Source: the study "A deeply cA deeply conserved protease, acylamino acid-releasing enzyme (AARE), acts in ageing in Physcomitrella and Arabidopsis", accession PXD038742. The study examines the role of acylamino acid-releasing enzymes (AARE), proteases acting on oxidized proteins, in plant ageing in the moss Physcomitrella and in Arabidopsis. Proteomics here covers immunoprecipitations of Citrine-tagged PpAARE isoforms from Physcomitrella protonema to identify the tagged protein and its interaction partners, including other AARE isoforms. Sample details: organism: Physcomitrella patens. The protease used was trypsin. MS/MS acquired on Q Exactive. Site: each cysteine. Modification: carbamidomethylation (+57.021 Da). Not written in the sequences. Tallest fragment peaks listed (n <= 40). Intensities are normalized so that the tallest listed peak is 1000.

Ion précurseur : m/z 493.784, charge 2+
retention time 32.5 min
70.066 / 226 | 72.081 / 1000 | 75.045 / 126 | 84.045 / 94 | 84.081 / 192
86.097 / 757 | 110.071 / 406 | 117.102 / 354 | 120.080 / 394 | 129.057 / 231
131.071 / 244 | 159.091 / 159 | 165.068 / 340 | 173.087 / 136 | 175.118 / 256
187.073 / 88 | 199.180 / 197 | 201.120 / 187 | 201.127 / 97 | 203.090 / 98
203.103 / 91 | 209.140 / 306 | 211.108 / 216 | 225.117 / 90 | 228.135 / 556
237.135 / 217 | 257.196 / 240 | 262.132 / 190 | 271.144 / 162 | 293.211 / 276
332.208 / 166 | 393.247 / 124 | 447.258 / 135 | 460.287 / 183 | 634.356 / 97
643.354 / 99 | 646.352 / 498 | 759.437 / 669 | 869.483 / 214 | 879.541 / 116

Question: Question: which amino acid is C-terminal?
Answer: Residue: arginine (R).

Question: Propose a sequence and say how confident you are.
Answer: VQIGEALTR
ID confidence: confident, 99%

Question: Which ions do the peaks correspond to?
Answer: 72.08 = imm V, 84.05 = imm E-H2O, 86.10 = imm L/I, 175.12 = y1, 187.07 = internal GE, 211.11 = b2-NH3, 228.14 = b2, 460.29 = y4, 646.35 = y6, 759.44 = y7, 869.48 = y8-H2O

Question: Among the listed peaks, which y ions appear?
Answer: y1, y4, y6 and y7.

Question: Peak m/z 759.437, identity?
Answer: m/z 759.437, ion y7, the last 7 residues (IGEALTR), charge 1+.